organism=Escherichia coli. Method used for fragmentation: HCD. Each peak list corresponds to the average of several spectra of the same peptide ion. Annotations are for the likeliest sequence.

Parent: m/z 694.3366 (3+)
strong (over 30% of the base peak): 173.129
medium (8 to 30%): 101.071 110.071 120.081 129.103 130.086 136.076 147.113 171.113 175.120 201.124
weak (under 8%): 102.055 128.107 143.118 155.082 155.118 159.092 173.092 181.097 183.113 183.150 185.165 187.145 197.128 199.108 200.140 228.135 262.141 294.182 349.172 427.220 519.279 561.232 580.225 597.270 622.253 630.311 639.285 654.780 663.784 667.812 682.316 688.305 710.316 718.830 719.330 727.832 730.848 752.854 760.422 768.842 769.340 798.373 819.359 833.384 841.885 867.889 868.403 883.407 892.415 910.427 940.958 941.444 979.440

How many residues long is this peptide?
18 residues.

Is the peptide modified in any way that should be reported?
Yes. Modification list: a potassium ion in place of a proton on D11.

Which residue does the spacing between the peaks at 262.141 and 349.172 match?
The two peaks differ by 87.031; this matches serine (S), residue mass 87.032.

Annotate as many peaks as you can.
147.113 y(1), 262.141 y(2), 349.172 y(3), 519.279 y(5), 760.422 y(7), 727.832 y(12)++, 892.415 y(15)++, 201.124 b(2), 129.103 y(1)-H2O, 130.086 y(1)-NH3, 630.311 y(6)-NH3, 718.830 y(12)-H2O++, 719.330 y(12)-NH3++, 833.384 y(14)-NH3++, 883.407 y(15)-H2O++, 183.113 b(2)-H2O, 910.427 b(8)-NH3, 173.129 a(2), 143.118 internal GI-CO, 171.113 internal GI, 181.097 internal PT-H2O, 197.128 internal VP, 199.108 internal PT, 427.220 internal PTLD, 101.071 Imm-Q, 159.092 Imm-W

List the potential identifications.
TVPTLDNWQLDLQGISDK with a potassium ion in place of a proton (+37.956 Da) (unlocalised)
Probability: 99%

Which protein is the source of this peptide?
Histidinol-phosphate aminotransferase (hisC, P06986), residues 126 to 143.

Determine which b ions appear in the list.
b2.